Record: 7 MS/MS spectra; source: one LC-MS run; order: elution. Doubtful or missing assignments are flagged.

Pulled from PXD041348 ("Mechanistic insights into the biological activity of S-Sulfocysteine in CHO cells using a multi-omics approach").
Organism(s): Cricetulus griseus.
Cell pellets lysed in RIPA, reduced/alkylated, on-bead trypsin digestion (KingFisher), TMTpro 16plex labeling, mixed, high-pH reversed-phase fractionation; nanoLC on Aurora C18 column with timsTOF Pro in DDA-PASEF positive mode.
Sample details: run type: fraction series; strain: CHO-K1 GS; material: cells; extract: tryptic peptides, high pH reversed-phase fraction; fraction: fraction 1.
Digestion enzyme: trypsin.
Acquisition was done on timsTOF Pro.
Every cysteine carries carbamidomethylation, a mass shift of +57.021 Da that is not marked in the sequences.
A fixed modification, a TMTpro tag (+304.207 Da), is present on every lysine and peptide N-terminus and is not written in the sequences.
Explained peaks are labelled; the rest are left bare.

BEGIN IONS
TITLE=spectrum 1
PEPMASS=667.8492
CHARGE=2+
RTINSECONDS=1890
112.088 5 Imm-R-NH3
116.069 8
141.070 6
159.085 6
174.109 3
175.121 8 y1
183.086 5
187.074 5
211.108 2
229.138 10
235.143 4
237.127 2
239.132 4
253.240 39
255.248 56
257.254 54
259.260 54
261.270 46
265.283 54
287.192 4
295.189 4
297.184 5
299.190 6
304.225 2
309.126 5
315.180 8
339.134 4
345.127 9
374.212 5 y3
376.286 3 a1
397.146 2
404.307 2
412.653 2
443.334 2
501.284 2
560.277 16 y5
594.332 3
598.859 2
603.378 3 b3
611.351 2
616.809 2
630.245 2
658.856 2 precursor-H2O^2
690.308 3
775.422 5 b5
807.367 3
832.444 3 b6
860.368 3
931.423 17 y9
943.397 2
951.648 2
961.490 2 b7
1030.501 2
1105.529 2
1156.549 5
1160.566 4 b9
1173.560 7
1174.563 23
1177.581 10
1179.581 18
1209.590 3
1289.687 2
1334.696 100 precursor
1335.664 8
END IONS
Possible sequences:
1. VAQGDGEAQR [60%]

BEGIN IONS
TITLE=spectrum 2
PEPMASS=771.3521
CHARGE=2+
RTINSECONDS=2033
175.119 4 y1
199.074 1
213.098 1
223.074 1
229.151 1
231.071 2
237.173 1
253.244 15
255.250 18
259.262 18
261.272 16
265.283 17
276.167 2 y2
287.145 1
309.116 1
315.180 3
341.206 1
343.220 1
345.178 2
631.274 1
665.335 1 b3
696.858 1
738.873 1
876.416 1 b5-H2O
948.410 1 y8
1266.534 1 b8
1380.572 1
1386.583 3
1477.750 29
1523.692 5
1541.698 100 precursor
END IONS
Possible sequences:
1. CEATQCPDTR [80%]

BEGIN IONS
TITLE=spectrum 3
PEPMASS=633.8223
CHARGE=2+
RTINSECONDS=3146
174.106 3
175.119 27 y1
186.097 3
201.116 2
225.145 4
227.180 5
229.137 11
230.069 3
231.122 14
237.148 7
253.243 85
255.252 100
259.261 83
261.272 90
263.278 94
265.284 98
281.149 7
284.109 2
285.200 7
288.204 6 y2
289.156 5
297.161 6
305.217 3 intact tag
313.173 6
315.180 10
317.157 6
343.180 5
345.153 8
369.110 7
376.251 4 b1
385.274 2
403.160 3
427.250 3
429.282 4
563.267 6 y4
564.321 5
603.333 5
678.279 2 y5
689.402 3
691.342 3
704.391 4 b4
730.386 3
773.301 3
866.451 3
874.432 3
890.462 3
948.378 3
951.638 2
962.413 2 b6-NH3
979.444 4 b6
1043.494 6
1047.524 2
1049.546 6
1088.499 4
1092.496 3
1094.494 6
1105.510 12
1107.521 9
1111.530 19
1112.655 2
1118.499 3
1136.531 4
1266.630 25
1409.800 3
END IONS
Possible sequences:
1. AVNDCDIR [50%]

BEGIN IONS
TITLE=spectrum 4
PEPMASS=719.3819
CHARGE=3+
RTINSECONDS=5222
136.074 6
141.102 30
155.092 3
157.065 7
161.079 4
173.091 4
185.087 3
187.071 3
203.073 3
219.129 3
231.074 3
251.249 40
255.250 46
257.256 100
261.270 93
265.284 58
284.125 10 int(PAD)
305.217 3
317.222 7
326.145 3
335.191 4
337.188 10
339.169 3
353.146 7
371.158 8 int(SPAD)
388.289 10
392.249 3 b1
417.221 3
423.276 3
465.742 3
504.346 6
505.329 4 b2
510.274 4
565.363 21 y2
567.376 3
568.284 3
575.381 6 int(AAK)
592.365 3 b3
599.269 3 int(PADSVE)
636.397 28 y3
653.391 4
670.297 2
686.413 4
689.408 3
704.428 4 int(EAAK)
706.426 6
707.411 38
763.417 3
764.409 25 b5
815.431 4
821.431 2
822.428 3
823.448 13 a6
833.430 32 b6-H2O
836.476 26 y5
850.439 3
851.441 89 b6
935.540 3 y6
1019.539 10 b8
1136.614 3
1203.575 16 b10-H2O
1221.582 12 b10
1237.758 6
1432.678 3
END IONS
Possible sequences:
1. SLSDGSPADSVEAAKN [99%]
Chemical formula: C78[13C]14H152N20[15N]4O34
Monoisotopic mass: 2155.1254 Da
Cleavage: one end was not made by the enzyme

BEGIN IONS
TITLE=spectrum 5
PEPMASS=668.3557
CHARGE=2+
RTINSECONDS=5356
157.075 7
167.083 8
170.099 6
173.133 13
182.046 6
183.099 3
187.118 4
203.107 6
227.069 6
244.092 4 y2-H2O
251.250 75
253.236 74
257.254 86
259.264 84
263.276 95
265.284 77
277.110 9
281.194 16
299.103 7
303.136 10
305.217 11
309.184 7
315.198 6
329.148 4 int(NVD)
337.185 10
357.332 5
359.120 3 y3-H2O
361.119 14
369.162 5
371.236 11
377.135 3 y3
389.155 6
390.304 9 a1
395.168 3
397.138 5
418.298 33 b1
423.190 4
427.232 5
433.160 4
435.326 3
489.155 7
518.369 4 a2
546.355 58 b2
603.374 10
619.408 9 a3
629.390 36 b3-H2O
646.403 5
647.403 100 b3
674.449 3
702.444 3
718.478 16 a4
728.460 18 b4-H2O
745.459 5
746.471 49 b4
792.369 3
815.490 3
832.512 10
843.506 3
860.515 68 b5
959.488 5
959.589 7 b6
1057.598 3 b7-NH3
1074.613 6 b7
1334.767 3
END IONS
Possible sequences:
1. LQTVNVDEN [99%]
Chemical formula: C50[13C]7H95N13[15N]2O21
Monoisotopic mass: 1334.7002 Da
Cleavage: one end was not made by the enzyme

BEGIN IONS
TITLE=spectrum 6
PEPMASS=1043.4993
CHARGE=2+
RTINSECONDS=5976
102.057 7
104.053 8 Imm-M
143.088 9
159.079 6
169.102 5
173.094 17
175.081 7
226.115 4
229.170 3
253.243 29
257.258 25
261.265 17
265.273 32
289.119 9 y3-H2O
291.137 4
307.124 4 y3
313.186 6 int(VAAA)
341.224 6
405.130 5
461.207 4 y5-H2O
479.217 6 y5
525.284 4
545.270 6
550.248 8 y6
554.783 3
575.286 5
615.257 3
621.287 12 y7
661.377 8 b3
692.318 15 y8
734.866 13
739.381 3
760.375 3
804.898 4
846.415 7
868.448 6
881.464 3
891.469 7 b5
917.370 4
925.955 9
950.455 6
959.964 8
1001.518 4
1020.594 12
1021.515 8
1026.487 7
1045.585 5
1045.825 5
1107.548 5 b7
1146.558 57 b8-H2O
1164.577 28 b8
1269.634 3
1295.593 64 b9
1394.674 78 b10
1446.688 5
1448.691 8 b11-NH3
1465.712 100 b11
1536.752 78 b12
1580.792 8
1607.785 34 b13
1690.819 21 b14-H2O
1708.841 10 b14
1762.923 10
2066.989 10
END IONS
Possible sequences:
1. QVETEESGMVAAATASSN [99%]
Chemical formula: C78[13C]7H141N21[15N]2O35S
Monoisotopic mass: 2084.9857 Da
Cleavage: one end was not made by the enzyme

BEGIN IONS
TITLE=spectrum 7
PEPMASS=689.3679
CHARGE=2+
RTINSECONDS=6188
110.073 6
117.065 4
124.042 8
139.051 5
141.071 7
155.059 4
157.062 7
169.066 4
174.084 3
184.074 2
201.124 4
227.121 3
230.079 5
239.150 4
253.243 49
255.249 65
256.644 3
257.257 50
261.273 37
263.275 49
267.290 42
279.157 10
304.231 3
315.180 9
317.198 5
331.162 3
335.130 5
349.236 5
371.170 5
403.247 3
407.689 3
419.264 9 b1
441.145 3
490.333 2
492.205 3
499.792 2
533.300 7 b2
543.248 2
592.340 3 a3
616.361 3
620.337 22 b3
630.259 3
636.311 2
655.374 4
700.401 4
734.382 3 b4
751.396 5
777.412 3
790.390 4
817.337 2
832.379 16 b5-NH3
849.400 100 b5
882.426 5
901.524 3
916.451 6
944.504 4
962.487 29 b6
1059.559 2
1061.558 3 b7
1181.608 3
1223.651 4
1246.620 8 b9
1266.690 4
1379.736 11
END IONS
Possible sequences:
1. NNSNDIVNAI [99%]
Chemical formula: C51[13C]7H97N15[15N]2O21
Monoisotopic mass: 1376.7220 Da
Cleavage: one end was not made by the enzyme